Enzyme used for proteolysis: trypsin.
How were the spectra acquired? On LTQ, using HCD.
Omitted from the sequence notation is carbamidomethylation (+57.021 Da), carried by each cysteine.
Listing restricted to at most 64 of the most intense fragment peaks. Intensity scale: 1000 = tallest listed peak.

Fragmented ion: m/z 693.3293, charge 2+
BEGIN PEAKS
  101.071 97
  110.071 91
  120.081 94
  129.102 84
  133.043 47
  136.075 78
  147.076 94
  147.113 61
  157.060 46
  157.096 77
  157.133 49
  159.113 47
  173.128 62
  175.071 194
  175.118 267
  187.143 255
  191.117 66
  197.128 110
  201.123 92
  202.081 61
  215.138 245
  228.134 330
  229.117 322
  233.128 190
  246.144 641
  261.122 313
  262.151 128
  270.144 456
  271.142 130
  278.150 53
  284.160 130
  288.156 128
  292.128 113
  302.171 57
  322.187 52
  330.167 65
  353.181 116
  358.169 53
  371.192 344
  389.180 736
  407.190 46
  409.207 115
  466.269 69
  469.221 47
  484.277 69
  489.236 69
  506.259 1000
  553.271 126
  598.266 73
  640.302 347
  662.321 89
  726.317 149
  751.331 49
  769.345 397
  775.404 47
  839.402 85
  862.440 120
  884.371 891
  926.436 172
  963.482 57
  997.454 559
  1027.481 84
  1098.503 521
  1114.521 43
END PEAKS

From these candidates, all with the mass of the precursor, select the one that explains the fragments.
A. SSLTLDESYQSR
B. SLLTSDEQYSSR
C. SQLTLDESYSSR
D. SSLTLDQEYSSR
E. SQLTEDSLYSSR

A, namely SSLTLDESYQSR. Match counts for b and y ions: 10 for A, 6 for B, 2 for C, 8 for D and 2 for E.

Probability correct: 99%
What each peak is: 101.071 = imm. Q; 136.075 = imm. Y; 147.076 = a2; 157.060 = b2-H2O; 175.071 = b2; 175.118 = y1; 262.151 = y2; 270.144 = b3-H2O; 284.160 = int SLT-H2O; 288.156 = b3; 302.171 = int SLT; 330.167 = int TLD; 371.192 = b4-H2O; 484.277 = b5-H2O; 553.271 = y4; 640.302 = y5; 751.331 = y6-H2O; 769.345 = y6; 884.371 = y7; 997.454 = y8; 1098.503 = y9